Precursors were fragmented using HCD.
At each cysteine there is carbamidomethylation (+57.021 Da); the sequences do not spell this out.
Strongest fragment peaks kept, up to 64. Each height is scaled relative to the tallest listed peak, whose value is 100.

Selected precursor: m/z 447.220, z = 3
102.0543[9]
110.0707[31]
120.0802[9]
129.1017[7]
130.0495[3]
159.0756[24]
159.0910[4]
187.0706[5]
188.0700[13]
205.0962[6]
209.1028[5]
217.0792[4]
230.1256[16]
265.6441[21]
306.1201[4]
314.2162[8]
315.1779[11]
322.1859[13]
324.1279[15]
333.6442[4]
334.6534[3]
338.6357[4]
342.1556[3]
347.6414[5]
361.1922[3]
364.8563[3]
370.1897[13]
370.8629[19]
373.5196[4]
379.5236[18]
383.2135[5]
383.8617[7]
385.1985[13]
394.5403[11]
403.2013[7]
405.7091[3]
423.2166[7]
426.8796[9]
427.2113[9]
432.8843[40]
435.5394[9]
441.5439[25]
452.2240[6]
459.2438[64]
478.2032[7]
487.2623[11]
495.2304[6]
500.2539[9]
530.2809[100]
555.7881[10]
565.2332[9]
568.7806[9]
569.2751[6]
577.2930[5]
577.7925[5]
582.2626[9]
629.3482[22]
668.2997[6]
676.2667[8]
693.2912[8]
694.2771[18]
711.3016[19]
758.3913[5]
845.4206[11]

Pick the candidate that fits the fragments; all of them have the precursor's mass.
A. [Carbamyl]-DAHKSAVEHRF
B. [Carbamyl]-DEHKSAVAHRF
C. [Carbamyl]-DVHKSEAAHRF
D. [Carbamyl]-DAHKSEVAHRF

(D)
The b and y ion matches total 10 for A, 8 for B, 5 for C and 15 for D.

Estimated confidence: fairly confident, 95%
Fragment annotation:
ion	m/z
y4	530.2809
y3	459.2438
H immonium	110.0707
parent-NH3+++	441.5439
y5	629.3482
y4++	265.6441
y9+++	370.8629
b6	711.3016
b6-NH3	694.2771
y3++	230.1256
y2	322.1859
y10+++	394.5403
y7	845.4206
y8++	487.2623
y5++	315.1779
y9++	555.7881
F immonium	120.0802
E immonium	102.0543
b5	582.2626
b5-NH3	565.2332
b6-H2O	693.2912
b4-NH3	478.2032
y7++	423.2166
b4	495.2304
b6-NH3++	347.6414
internal-AH	209.1028
y6	758.3913
internal-SE	217.0792